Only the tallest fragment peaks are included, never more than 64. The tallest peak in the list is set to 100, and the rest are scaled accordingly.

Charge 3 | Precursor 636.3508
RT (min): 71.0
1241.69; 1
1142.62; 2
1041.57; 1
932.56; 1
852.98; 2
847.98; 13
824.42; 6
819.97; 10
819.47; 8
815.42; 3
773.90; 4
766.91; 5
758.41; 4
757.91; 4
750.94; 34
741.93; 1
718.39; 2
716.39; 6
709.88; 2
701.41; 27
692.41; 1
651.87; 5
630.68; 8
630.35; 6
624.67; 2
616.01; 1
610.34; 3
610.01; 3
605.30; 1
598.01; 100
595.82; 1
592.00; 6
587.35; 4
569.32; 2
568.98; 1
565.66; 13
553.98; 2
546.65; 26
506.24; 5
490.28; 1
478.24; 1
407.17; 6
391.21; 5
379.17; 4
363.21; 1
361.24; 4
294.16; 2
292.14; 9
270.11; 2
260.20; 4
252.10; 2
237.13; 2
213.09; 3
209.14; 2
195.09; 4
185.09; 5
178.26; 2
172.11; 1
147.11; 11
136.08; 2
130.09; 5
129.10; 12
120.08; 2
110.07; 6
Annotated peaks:
- y1 +K, 147.11
- y2 +L, 260.20
- y3 +T, 361.24
- y8, 932.56
- y10++ +QL, 587.35
- y11++ +E, 651.87
- y12++ +V, 701.41
- y13++ +V, 750.94
- y14++ +H, 819.47
- y14+++, 546.65
- y15++ +G, 847.98
- y15+++, 565.66
- y16+++ +P, 598.01
- b2 +DP, 213.09
- b3 +G, 270.11
- b4 +H, 407.17
- b5 +V, 506.24
- b6 +V, 605.30
- b13++, 709.88
- b14++ +Q, 773.90
- b15++ +T, 824.42
- y1-H2O, 129.10
- y1-NH3, 130.09
- y12-H2O++, 692.41
- y13-H2O++, 741.93
- b3-H2O, 252.10
- b15-H2O++, 815.42
- a2, 185.09
- a4, 379.17
- prec-H2O+++, 630.35
- prec-NH3+++, 630.68
- GH internal, 195.09
- HV-CO internal, 209.14
- HV internal, 237.13
- PGH internal, 292.14
- GHV internal, 294.16
- PGHV internal, 391.21
- PGHVV internal, 490.28
- imm(H), 110.07
- y14++ isotope, 819.97
Best match: DPGHVVEQLSRSLQTLK (near certain, 99%)
Matched intensity: 86%; Backbone bonds with an ion: 12 of 16; Protein match: Neuronal pentraxin-2 (NPTX2, P47972); Residues: 119-135

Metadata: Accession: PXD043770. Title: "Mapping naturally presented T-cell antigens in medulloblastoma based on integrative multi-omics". Taxonomy: Homo sapiens. Sample conditions: material: brain tumor tissue; clinical group: medulloblastoma; extract: HLA class II immunoprecipitation (Tü39 and L243). The peptides were analyzed without enzymatic digestion. Spectra were recorded on Orbitrap Fusion Lumos using HCD fragmentation.